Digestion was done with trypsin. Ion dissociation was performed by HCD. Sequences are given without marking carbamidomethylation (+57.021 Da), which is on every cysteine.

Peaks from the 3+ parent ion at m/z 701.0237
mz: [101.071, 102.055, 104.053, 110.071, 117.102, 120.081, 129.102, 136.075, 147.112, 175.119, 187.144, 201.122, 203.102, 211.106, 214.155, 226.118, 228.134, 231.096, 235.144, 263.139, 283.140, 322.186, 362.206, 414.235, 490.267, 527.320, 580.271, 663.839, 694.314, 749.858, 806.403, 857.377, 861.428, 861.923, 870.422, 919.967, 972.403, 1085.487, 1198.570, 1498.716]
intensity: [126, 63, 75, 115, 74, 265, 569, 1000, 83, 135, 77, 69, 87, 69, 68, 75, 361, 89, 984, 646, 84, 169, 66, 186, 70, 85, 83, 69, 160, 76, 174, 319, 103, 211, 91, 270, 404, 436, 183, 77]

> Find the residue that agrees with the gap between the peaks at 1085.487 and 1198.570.
That is a gap of 113.083, so it matches leucine or isoleucine (L/I) (residue mass 113.084).

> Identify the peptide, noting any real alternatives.
YVVQIGDKIIDYNEEFR
Estimated confidence: 99%
Could also be: none close

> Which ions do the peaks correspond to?
immonium Q	101.071
immonium E	102.055
immonium F	120.081
immonium Y	136.075
y1+	175.119
y3++	226.118
internal VQ	228.134
a2+	235.144
b2+	263.139
y2+	322.186
b3+	362.206
internal IGDK	414.235
b4+	490.267
y4+	580.271
y10++	663.839
y5+	694.314
y12++	749.858
y13++	806.403
y6+	857.377
y14-H2O++	861.428
y14-NH3++	861.923
y15++	919.967
y7+	972.403
y8+	1085.487
y9+	1198.570
y12+	1498.716

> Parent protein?
Cytoplasmic dynein 2 heavy chain 1 (DYNC2H1, Q8NCM8), residues 3351 to 3367.

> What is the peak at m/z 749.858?
You are looking at y12++ at m/z 749.858, which corresponds to the last 12 residues (GDKIIDYNEEFR), charge 2+.

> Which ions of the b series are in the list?
b2, b3 and b4.

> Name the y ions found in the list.
y1, y2, y3, y4, y5, y6, y7, y8, y9, y10, y12, y13 and y15.